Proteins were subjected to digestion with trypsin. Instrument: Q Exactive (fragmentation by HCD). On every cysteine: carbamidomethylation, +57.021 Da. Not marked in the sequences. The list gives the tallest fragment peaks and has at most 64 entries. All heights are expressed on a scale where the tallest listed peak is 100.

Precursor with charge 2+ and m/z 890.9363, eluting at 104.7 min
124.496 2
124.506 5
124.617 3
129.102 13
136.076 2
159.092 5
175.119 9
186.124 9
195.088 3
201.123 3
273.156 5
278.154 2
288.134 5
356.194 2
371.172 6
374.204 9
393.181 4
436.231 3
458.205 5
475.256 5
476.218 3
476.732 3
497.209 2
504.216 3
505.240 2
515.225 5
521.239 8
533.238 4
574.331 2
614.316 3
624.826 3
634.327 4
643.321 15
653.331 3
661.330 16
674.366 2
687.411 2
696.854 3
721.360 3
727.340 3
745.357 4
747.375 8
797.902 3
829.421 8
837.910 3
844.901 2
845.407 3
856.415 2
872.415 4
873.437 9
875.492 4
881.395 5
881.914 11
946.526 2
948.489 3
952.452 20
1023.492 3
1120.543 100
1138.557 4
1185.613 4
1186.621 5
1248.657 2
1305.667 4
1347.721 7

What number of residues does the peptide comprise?
Number of residues: 16.

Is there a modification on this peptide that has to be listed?
No, nothing to report.

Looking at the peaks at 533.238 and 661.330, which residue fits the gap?
The peaks are 128.092 apart, matching lysine (K) with residue mass 128.095.

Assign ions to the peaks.
175.119: y1 +R
643.321: y5
952.452: y8 +PPD
476.732: y8^2
1023.492: y9 +A
1120.543: y10 +P
1248.657: y11 +K
624.826: y11^2
1305.667: y12 +G
653.331: y12^2
696.854: y13^2 +S
747.375: y14^2 +T
797.902: y15^2 +T
288.134: b2 +WT
476.218: b4 +TS
533.238: b5 +G
661.330: b6 +K
829.421: b8 +PA
1138.557: b11 +PPD
371.172: b3-18
458.205: b4-18
515.225: b5-18
505.240: a5
186.124: int(GK)
273.156: int(SGK)
374.204: int(TSGK)
136.076: imm(Y)
159.092: imm(W)

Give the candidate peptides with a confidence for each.
1. WTTSGKPAPPDYYAAR: 99%